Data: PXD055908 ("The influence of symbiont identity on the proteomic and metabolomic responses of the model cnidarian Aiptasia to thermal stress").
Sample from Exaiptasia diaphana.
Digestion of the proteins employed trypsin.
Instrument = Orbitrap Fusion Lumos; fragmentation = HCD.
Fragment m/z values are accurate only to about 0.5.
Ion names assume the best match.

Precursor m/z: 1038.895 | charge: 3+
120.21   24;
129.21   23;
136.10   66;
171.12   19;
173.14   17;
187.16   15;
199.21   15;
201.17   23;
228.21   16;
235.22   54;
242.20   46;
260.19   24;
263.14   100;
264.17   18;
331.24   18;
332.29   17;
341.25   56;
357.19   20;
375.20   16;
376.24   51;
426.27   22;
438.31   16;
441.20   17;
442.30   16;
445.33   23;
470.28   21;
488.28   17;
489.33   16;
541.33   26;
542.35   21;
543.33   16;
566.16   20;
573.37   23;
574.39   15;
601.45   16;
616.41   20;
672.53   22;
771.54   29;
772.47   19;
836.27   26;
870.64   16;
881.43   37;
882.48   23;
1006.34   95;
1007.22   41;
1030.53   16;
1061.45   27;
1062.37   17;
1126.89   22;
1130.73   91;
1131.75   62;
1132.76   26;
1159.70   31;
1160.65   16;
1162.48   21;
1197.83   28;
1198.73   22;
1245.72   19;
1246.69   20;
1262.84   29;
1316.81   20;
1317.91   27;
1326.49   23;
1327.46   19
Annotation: 332.29 = y3 +GKK, 445.33 = y4 +L, 573.37 = y5 +Q, 672.53 = y6 +V, 771.54 = y7 +V, 870.64 = y8 +V, 1130.73 = y10 +PY, 1245.72 = y11 +D, 1316.81 = y12 +A, 836.27 = y16++, 1006.34 = y19++ +PQD, 1126.89 = y21++ +LQ, 263.14 = b2 +VY, 376.24 = b3 +I, 1262.84 = b24-H2O++, 235.22 = a2, 136.10 = immonium Y, 1131.75 = y10 M+1
Candidate peptides:
#1 VYIISATDLQPQDPSGLADPYVVVQLGKK 99%
Elemental formula: C142H228N34O44
Calculated mass: 3113.6649 Da
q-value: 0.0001
Organism: Exaiptasia diaphana
Precursor neutral mass: 3113.663 Da